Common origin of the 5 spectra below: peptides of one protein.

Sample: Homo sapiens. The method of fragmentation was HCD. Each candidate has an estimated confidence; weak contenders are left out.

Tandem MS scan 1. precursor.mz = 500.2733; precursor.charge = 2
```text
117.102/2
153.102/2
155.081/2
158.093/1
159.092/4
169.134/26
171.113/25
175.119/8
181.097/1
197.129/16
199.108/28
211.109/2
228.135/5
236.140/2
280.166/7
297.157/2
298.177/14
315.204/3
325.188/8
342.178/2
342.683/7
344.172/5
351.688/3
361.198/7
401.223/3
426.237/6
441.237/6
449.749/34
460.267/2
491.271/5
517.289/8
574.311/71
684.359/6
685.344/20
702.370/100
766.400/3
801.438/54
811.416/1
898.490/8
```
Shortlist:
  TPVQGGVWR (0.99)
What each peak is:
```text
117.102/2 "?"
153.102/2 "?"
155.081/2 "?"
158.093/1 "y1-NH3"
159.092/4 "imm(W)"
169.134/26 "int. PV-CO"
171.113/25 "a2"
175.119/8 "y1"
181.097/1 "b2-H2O"
197.129/16 "int. PV"
199.108/28 "b2"
211.109/2 "?"
228.135/5 "int. VQ"
236.140/2 "?"
280.166/7 "b3-H2O"
297.157/2 "?"
298.177/14 "b3"
315.204/3 "?"
325.188/8 "int. PVQ"
342.178/2 "int. VQGG"
342.683/7 "?"
344.172/5 "y2-NH3"
351.688/3 "y6^2+"
361.198/7 "y2"
401.223/3 "y7^2+"
426.237/6 "b4"
441.237/6 "y8-NH3^2+"
449.749/34 "y8^2+"
460.267/2 "y3"
491.271/5 "precursor-H2O^2+"
517.289/8 "y4"
574.311/71 "y5"
684.359/6 "?"
685.344/20 "y6-NH3"
702.370/100 "y6"
766.400/3 "?"
801.438/54 "y7"
811.416/1 "?"
898.490/8 "y8"
```

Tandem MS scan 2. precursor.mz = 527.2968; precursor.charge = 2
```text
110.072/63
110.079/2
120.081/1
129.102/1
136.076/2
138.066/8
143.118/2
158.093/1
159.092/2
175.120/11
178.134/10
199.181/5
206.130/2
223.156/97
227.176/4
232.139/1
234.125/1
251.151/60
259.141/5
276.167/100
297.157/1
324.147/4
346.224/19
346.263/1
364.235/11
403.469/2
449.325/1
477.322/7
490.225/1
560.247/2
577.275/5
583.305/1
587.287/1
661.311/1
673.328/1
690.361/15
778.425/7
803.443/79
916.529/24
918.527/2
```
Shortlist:
  HILLWDTR (0.99)
What each peak is:
```text
110.072/63 "imm(H)"
110.079/2 "?"
120.081/1 "?"
129.102/1 "?"
136.076/2 "?"
138.066/8 "?"
143.118/2 "?"
158.093/1 "y1-NH3"
159.092/2 "imm(W)"
175.120/11 "y1"
178.134/10 "?"
199.181/5 "int. IL-CO"
206.130/2 "?"
223.156/97 "a2"
227.176/4 "int. IL"
232.139/1 "?"
234.125/1 "?"
251.151/60 "b2"
259.141/5 "y2-NH3"
276.167/100 "y2"
297.157/1 "?"
324.147/4 "?"
346.224/19 "b3-H2O"
346.263/1 "?"
364.235/11 "b3"
403.469/2 "?"
449.325/1 "a4"
477.322/7 "b4"
490.225/1 "?"
560.247/2 "y4-NH3"
577.275/5 "y4"
583.305/1 "?"
587.287/1 "?"
661.311/1 "?"
673.328/1 "y5-NH3"
690.361/15 "y5"
778.425/7 "b6"
803.443/79 "y6"
916.529/24 "y7"
918.527/2 "?"
```

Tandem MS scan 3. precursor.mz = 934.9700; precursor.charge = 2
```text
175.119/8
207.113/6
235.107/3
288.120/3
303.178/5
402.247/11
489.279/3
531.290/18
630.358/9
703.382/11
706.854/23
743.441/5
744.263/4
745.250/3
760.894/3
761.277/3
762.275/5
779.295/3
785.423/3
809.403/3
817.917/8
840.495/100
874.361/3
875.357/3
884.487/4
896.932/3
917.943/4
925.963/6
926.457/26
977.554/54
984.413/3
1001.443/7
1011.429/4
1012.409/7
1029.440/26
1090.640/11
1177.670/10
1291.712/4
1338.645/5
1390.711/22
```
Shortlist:
  SFNDNNSIHPLVEVQR (0.99)
What each peak is:
```text
175.119/8 "y1"
207.113/6 "a2"
235.107/3 "b2"
288.120/3 "?"
303.178/5 "y2"
402.247/11 "y3"
489.279/3 "y8^2+"
531.290/18 "y4"
630.358/9 "y5"
703.382/11 "y12^2+"
706.854/23 "?"
743.441/5 "y6"
744.263/4 "?"
745.250/3 "?"
760.894/3 "y13^2+"
761.277/3 "?"
762.275/5 "b7-NH3"
779.295/3 "b7"
785.423/3 "?"
809.403/3 "y14-NH3^2+"
817.917/8 "y14^2+"
840.495/100 "y7"
874.361/3 "?"
875.357/3 "b8-NH3"
884.487/4 "?"
896.932/3 "?"
917.943/4 "?"
925.963/6 "precursor-H2O^2+"
926.457/26 "precursor-NH3^2+"
977.554/54 "y8"
984.413/3 "?"
1001.443/7 "a9"
1011.429/4 "b9-H2O"
1012.409/7 "b9-NH3"
1029.440/26 "b9"
1090.640/11 "y9"
1177.670/10 "y10"
1291.712/4 "y11"
1338.645/5 "b12"
1390.711/22 "?"
```

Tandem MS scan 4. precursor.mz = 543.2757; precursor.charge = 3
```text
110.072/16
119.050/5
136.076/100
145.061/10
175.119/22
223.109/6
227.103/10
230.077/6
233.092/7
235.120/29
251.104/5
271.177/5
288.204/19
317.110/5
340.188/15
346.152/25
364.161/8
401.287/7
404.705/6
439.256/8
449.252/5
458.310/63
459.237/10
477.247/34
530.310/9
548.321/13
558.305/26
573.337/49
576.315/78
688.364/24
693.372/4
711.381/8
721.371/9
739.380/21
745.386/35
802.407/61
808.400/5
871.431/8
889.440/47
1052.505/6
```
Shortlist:
  HPEIVYSGGDDGLLR (0.99)
What each peak is:
```text
110.072/16 "imm(H)"
119.050/5 "?"
136.076/100 "imm(Y)"
145.061/10 "int. SG"
175.119/22 "y1"
223.109/6 "int. YS-CO"
227.103/10 "int. PE"
230.077/6 "int. GGD"
233.092/7 "int. YS-H2O"
235.120/29 "b2"
251.104/5 "int. YS"
271.177/5 "y2-NH3"
288.204/19 "y2"
317.110/5 "int. SGGD"
340.188/15 "int. PEI"
346.152/25 "b3-H2O"
364.161/8 "b3"
401.287/7 "y3"
404.705/6 "b7-H2O^2+"
439.256/8 "int. PEIV"
449.252/5 "a4"
458.310/63 "y4"
459.237/10 "b4-H2O"
477.247/34 "b4"
530.310/9 "?"
548.321/13 "a5"
558.305/26 "b5-H2O"
573.337/49 "y5"
576.315/78 "b5"
688.364/24 "y6"
693.372/4 "?"
711.381/8 "a6"
721.371/9 "b6-H2O"
739.380/21 "b6"
745.386/35 "y7"
802.407/61 "y8"
808.400/5 "b7-H2O"
871.431/8 "y9-H2O"
889.440/47 "y9"
1052.505/6 "y10"
```

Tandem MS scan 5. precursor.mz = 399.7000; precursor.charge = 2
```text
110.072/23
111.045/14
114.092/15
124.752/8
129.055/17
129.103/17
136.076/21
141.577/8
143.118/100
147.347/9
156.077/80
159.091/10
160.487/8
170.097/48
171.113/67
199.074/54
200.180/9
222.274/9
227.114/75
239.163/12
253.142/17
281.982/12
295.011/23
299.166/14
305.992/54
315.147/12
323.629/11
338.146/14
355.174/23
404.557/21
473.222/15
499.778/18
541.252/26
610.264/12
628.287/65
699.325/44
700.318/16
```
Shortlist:
  VASWQAH (0.99)
What each peak is:
```text
110.072/23 "imm(H)"
111.045/14 "?"
114.092/15 "?"
124.752/8 "?"
129.055/17 "?"
129.103/17 "?"
136.076/21 "?"
141.577/8 "?"
143.118/100 "a2"
147.347/9 "?"
156.077/80 "y1"
159.091/10 "imm(W)"
160.487/8 "?"
170.097/48 "?"
171.113/67 "b2"
199.074/54 "?"
200.180/9 "?"
222.274/9 "?"
227.114/75 "y2"
239.163/12 "?"
253.142/17 "?"
281.982/12 "?"
295.011/23 "?"
299.166/14 "?"
305.992/54 "?"
315.147/12 "int. WQ"
323.629/11 "?"
338.146/14 "y3-NH3"
355.174/23 "y3"
404.557/21 "?"
473.222/15 "?"
499.778/18 "?"
541.252/26 "y4"
610.264/12 "?"
628.287/65 "y5"
699.325/44 "y6"
700.318/16 "?"
```

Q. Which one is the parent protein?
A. Diphthine methyltransferase (DPH7, Q9BTV6).

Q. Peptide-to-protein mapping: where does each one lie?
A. SFNDNNSIHPLVEVQR (70-85), VASWQAH (188-194), HPEIVYSGGDDGLLR (207-221), HILLWDTR (263-270), TPVQGGVWR (279-287).

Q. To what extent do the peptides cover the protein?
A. Coverage by residue: 55 of 452 (12%).